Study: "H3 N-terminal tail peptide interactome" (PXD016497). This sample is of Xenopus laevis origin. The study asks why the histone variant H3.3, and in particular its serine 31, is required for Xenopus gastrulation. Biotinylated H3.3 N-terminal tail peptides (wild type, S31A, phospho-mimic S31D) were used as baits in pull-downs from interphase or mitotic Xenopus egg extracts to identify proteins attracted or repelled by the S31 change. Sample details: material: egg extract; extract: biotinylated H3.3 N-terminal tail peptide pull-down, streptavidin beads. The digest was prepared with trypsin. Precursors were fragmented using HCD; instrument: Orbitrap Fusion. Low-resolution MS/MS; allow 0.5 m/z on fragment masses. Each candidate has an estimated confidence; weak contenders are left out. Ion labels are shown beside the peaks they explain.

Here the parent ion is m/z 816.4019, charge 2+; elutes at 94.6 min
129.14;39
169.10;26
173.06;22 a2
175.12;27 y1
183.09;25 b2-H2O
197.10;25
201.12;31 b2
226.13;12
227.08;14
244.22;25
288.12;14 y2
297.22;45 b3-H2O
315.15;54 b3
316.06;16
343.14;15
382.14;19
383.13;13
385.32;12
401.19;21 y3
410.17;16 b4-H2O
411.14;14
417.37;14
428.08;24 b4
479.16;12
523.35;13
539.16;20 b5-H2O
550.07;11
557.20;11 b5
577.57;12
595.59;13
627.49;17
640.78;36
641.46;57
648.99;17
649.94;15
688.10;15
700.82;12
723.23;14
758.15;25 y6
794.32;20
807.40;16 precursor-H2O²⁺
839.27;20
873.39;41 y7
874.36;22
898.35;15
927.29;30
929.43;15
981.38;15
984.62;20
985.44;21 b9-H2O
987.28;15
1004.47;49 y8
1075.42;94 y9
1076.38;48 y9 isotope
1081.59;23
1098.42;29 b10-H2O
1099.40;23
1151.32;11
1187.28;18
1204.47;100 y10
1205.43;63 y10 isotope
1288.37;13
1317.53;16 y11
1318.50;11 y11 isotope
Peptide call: EANIEAMDELDILR, 99%
Cleavages seen: 10 of 13
Order not shown by the fragments: E1-A2, E9-D11